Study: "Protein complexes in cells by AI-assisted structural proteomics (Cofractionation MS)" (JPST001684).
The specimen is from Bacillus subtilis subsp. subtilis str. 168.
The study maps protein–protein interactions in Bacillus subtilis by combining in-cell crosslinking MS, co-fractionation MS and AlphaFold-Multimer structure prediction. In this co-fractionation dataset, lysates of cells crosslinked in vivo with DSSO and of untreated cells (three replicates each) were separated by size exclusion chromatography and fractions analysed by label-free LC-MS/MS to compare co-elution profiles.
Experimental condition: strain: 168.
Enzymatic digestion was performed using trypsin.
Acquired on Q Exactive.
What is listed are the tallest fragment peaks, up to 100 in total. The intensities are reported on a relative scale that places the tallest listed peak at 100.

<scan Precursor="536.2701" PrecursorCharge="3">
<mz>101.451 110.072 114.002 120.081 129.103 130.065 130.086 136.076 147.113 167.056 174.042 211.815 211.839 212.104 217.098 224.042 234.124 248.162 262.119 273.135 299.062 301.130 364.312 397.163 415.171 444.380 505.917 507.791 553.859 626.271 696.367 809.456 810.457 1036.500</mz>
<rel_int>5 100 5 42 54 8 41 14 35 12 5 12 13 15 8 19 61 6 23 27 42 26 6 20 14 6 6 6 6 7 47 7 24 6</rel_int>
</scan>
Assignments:
110.07 → imm(H)
129.10 → y1-H2O
130.09 → y1-NH3
147.11 → y1
273.14 → a2
301.13 → b2
397.16 → b3-H2O
415.17 → b3
136.08 → imm(Y)
626.27 → b5
248.16 → y2
What it could be:
1. HYNPNLSYRDVTK - probable, 90%
Modifications: none
Molecular formula: C71H107N21O22
Share of listed intensity explained: 47%
Source protein: Asparagine synthetase [glutamine-hydrolyzing] 1 (asnB, P54420)
Position in protein: 441-453
Observed mass: 1605.788 Da